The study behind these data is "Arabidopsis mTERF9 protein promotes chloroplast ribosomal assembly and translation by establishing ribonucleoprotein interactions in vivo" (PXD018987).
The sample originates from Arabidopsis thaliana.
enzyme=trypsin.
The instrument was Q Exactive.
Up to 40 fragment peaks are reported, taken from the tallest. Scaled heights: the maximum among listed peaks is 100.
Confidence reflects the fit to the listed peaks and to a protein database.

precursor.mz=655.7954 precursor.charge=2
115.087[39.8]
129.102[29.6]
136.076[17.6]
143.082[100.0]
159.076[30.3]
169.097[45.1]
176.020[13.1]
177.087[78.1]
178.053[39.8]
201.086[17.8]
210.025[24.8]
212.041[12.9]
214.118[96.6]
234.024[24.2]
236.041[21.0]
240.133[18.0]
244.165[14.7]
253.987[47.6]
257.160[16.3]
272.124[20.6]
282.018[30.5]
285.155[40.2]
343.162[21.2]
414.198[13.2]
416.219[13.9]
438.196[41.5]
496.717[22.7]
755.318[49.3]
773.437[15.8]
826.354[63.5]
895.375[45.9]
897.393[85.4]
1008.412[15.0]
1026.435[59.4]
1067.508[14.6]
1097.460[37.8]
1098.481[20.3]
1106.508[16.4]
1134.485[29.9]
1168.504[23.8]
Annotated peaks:
- 177.087: y2 +SA
- 755.318: y8
- 826.354: y9 +A
- 897.393: y10 +A
- 1026.435: y11 +E
- 1097.460: y12 +A
- 1168.504: y13 +A
- 143.082: b2 +AA
- 214.118: b3 +A
- 285.155: b4 +A
- 414.198: b5 +E
- 895.375: b10
- 159.076: y2-H2O
- 115.087: a2
- 257.160: a4
- 169.097: internal PA
- 201.086: internal AE
- 240.133: internal PAA
- 272.124: internal AAE
- 343.162: internal AAAE
Candidates:
1. AAAAEAATSEPAASA with a sodium ion in place of a proton (+21.982 Da); the site is not settled | 0.90